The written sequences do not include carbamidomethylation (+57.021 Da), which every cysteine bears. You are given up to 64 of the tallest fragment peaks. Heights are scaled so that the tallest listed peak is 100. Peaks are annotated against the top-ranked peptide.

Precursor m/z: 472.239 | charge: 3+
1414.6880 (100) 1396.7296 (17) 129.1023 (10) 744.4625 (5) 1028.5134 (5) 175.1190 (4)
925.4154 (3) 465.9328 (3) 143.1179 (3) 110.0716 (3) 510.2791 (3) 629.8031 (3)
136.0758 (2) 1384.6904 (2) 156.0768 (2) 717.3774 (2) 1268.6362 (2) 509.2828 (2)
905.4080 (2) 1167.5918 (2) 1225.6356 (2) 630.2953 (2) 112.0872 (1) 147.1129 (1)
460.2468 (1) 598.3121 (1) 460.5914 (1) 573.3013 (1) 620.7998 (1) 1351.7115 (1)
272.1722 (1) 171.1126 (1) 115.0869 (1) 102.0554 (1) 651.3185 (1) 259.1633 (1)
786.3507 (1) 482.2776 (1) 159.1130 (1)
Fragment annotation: {"y(1) +R": 175.1190, "y(9)": 1028.5134, "b(5)": 573.3013, "b(11)^2": 620.7998, "y(5)-NH3": 651.3185, "y(10)-NH3": 1167.5918, "y(11)-NH3": 1268.6362, "a(1)": 102.0554, "imm(R-NH3)": 112.0872, "imm(Y)": 136.0758}
Best hit: (ac)-STRSVSSSSYRR
Est. probability: 90%
Modified residues: acetylation on the N-terminus | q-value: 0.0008 | Protein: Vimentin (Vim, P20152) | Location: 2-13 | Protein's organism: Mus musculus | Precursor neutral mass: 1413.695 Da

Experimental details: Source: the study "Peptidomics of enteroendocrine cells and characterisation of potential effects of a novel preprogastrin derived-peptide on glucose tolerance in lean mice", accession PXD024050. The sample is from Mus musculus. No protease was added before measurement. Spectrometer: Q Exactive.